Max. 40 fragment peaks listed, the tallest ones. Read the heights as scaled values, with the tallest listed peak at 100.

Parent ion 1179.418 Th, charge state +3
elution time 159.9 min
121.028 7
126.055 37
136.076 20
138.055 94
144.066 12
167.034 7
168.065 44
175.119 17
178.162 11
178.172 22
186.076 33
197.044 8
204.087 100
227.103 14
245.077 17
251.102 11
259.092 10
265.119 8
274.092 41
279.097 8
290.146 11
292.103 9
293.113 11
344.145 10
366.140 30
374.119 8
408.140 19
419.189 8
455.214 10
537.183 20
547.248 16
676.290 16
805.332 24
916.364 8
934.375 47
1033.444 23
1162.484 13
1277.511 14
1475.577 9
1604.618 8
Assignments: 175.119 (y1 +R) | 290.146 (y2 +D) | 419.189 (y3 +E) | 547.248 (y4 +Q) | 676.290 (y5 +E) | 805.332 (y6 +E) | 934.375 (y7 +E) | 1033.444 (y8 +V) | 1162.484 (y9 +E) | 1277.511 (y10 +D) | 293.113 (b2 +YE) | 408.140 (b3 +D) | 537.183 (b4 +E) | 916.364 (y7-H2O) | 1475.577 (y12-H3PO4) | 1604.618 (y13-H3PO4) | 265.119 (a2) | 344.145 (int(DEV)) | 374.119 (int(EDE)) | 455.214 (int(PELD)) | 136.076 (Y immonium)
Suggested sequence: YEDEVFGDS(+79.97)EPELDEES(+79.97)EDEVEEEQEDR
Confidence in the match: 0.85
Other contenders: other (confidence 0.15)
Modified residues: phosphorylation on S9 and phosphorylation on S17; Calculated mass: 3535.2397 Da; Matched intensity: 38%; Backbone bonds with an ion: 13 of 27; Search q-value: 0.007; Precursor neutral mass: 3535.232 Da

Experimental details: Experimental condition: organism: Mus musculus; material: brain; treatment: untreated; extract: C18 desalting, MAX then HILIC glycopeptide enrichment. The digestion used trypsin. Measured on Orbitrap Fusion Lumos (HCD).